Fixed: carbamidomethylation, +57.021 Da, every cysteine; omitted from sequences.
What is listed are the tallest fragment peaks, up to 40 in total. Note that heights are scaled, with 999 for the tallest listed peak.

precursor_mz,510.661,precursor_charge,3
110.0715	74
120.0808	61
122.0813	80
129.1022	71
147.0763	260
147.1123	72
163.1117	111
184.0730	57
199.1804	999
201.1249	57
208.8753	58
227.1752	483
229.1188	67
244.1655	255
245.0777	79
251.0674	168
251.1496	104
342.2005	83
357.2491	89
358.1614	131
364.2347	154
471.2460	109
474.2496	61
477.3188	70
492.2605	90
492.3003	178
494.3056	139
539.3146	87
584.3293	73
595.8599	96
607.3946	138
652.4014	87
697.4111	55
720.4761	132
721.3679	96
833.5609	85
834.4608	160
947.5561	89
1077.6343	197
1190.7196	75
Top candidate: LLLLDELLLHLPK
How sure: 99%
Modified residues: none | Calculated monoisotopic mass: 1528.9593 Da | Backbone bonds with an ion: 10 of 12 | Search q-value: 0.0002 | Precursor neutral mass: 1528.961 Da
Fragment annotation:
199.1804,a(2)
227.1752,b(2)
244.1655,y(2)
1077.6343,y(9)
364.2347,internal-LLH
494.3056,y(4)
607.3946,y(5)
720.4761,y(6)
358.1614,internal-LDE
471.2460,internal-LLDE
251.1496,internal-LH
595.8599,y(10)^2
357.2491,y(3)
652.4014,y(11)^2
539.3146,y(9)^2
833.5609,y(7)
342.2005,internal-LLD
245.0777,internal-DE
1190.7196,y(10)
110.0715,immonium H
147.1123,y(1)
129.1022,y(1)-H2O
477.3188,internal-LLLH
229.1188,internal-LD
201.1249,internal-LD-CO
697.4111,b(6)

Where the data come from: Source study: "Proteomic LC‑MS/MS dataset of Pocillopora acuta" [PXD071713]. The sample was taken from Pocillopora acuta. Recorded for this sample: material: whole larvae (pool of 10); time: stage 4 settler. Digestion protease: trypsin. Data were collected with HCD fragmentation on Q Exactive HF.